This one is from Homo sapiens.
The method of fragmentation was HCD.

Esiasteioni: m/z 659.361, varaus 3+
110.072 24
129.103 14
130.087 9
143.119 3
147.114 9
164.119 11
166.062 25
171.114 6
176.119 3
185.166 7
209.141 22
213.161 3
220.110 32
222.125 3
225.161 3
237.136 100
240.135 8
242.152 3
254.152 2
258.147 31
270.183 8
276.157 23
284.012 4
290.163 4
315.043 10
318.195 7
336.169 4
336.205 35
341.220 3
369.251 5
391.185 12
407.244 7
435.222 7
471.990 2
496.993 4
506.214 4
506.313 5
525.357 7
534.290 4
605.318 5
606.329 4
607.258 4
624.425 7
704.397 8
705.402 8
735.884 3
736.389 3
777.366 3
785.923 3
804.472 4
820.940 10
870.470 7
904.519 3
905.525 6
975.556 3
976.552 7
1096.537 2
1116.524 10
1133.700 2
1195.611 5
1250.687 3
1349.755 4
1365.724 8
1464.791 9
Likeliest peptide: VHVAVVVRPGNAGLTDDEK
ID confidence: 99%
Runners-up: -
Modifications: none | Molecular formula: C85H142N26O28 | Monoisotopic mass: 1975.0487 Da | Explained intensity: 61% | Cleavages seen: 11 of 18 | Species: Homo sapiens | Precursor neutral mass: 1975.061 Da | Order not fixed by the main ion series: V1-H2, V6-R8, P9-A12, G13-L14
Marked peaks: 147.114 [y1 +K] | 276.157 [y2 +E] | 391.185 [y3 +D] | 506.214 [y4 +D] | 607.258 [y5 +T] | 777.366 [y7 +GL] | 1116.524 [y11] | 735.884 [y14++ +VVR] | 820.940 [y16++ +AV] | 870.470 [y17++ +V] | 237.136 [b2 +VH] | 336.205 [b3 +V] | 407.244 [b4 +A] | 506.313 [b5 +V] | 129.103 [y1-H2O] | 130.087 [y1-NH3] | 258.147 [y2-H2O] | 318.195 [b3-H2O] | 209.141 [a2] | 143.119 [int. VA-CO] | 171.114 [int. VA] | 242.152 [int. AGL] | 270.183 [int. VAV] | 369.251 [int. VAVV] | 110.072 [imm. H] | 736.389 [y14++ isotope]